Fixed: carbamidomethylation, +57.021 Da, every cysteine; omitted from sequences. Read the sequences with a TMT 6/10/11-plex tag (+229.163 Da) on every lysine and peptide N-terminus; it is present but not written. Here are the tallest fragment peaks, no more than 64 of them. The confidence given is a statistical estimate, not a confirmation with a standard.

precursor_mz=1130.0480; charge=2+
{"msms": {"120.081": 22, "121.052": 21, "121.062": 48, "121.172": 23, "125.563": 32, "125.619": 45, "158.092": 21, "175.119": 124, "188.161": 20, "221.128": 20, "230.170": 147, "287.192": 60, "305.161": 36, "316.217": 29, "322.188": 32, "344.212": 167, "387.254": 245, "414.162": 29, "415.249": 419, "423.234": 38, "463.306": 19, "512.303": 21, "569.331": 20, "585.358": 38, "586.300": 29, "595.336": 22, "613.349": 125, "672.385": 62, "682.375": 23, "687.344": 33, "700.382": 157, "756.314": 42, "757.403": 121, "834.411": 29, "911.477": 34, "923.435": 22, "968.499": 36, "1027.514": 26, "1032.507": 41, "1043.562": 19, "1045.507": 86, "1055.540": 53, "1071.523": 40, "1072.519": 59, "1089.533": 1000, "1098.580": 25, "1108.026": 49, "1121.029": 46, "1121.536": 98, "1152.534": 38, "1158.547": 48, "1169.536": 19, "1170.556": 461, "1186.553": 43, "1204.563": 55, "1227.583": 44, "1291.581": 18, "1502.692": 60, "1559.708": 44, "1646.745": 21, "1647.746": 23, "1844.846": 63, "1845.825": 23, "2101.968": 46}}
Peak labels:
immonium F	120.08
y1-NH3	158.09
y1	175.12
tag ion	230.17
b1	287.19
y2-NH3	305.16
a2	316.22
y2	322.19
b2	344.21
a3	387.25
internal PGGSN[Deamidated]	414.16
b3	415.25
y3	423.23
b4	512.30
a5	585.36
y4	586.30
b5-H2O	595.34
b5	613.35
a6	672.39
b6-H2O	682.38
y5	687.34
b6	700.38
b7	757.40
y6	834.41
b9	911.48
b10	968.50
y8	1032.51
b11	1055.54
y9-H2O	1071.52
y9	1089.53
precursor-NH3++	1121.54
b12	1170.56
y10-H2O	1186.55
y10	1204.56
b13	1227.58
y14	1502.69
y15	1559.71
y16	1646.75
y16 M+1	1647.75
y18	1844.85
Best hit: GGAPTSGPGGSN[Deamidated]GPTFTYTFR
ID confidence: near certain, 99%
Calculated monoisotopic mass: 2258.0807 Da | Cleavages seen: 18 of 20 | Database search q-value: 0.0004 | From protein: DnaJ heat shock protein family (Hsp40) member B1 (DNAJB1, A0A3Q2UAA1) | Residues: 74-94 | Species: Gallus gallus | Precursor neutral mass: 2258.081 Da | Residues whose order the peaks leave open: P8-G9, P14-T15

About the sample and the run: Sampled organism(s): Gallus gallus. Sample details: strain: specific-pathogen-free chicken; material: bursa of Fabricius; fraction: 5. Proteolysis: trypsin. Fragmentation: HCD; instrument: Q Exactive Plus.